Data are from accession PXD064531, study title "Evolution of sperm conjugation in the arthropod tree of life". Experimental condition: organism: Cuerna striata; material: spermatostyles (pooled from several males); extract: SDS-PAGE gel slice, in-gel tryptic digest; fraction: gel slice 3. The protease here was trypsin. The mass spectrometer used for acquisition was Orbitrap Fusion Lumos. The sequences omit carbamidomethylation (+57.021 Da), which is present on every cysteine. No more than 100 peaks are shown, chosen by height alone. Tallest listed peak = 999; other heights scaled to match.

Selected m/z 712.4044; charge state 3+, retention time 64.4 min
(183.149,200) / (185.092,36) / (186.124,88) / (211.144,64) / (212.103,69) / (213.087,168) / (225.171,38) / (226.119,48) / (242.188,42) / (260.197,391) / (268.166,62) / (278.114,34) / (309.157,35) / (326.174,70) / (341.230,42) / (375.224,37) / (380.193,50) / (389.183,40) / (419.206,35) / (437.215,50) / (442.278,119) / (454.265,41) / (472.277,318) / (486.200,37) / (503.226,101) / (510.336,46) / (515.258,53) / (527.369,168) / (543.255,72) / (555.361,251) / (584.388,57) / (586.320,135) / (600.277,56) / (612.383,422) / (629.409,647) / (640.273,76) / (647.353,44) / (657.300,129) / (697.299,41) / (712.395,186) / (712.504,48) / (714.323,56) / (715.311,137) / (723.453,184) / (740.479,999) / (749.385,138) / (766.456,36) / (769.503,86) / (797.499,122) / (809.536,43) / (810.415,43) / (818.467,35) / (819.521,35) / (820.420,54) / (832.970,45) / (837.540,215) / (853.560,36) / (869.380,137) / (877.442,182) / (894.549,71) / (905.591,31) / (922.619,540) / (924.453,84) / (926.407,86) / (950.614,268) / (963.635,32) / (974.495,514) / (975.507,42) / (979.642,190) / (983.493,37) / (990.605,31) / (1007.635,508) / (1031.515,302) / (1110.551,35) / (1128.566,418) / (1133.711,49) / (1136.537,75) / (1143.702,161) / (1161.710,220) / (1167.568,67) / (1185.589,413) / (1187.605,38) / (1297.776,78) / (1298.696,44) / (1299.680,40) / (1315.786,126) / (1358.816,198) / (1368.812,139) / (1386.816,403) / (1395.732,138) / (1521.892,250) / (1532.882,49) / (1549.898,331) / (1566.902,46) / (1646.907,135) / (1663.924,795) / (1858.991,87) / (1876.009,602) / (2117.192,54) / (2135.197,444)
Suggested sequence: RLATIGKPLGPGPGAYNPDLK 99%
Monoisotopic mass: 2134.1899 Da; Matched intensity: 78%; Bond coverage: 16 of 20; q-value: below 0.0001; Precursor neutral mass: 2134.191 Da; Residues the ladder does not order: R1-A3, P8-L9, L20-K21
Peaks accounted for: internal-PL-28 at 183.15; internal-PD-28 at 185.09; internal-GK at 186.12; internal-PL at 211.14; internal-NP at 212.10; internal-PD at 213.09; internal-PGA at 226.12; y2-18 at 242.19; y2 at 260.20; internal-PLG at 268.17; internal-YN at 278.11; internal-GPGP at 309.16; internal-PDL at 326.17; b3 at 341.23; y3 at 375.22; internal-PGPGA at 380.19; internal-PGAY at 389.18; b4 at 442.28; y4-18 at 454.27; y4 at 472.28; internal-PGAYN at 503.23; a5 at 527.37; internal-PGPGAY at 543.26; b5 at 555.36; a6 at 584.39; y5 at 586.32; internal-PGAYNP at 600.28; b6 at 612.38; b7-17 at 723.45; b7 at 740.48; y6 at 749.39; b8-18 at 819.52; y7 at 820.42; y8 at 877.44; a9 at 922.62; b9 at 950.61; y9 at 974.50; a10 at 979.64; b10-17 at 990.61; b10 at 1007.64; y10 at 1031.52; y11-18 at 1110.55; y11 at 1128.57; a12 at 1133.71; b12-18 at 1143.70; b12 at 1161.71; y12 at 1185.59; b14-18 at 1297.78; b14 at 1315.79; b15-18 at 1368.81; b15 at 1386.82; y14 at 1395.73; a16 at 1521.89; b16 at 1549.90; b17-17 at 1646.91; b17 at 1663.92; b19-17 at 1858.99; b19 at 1876.01; parent at 2135.20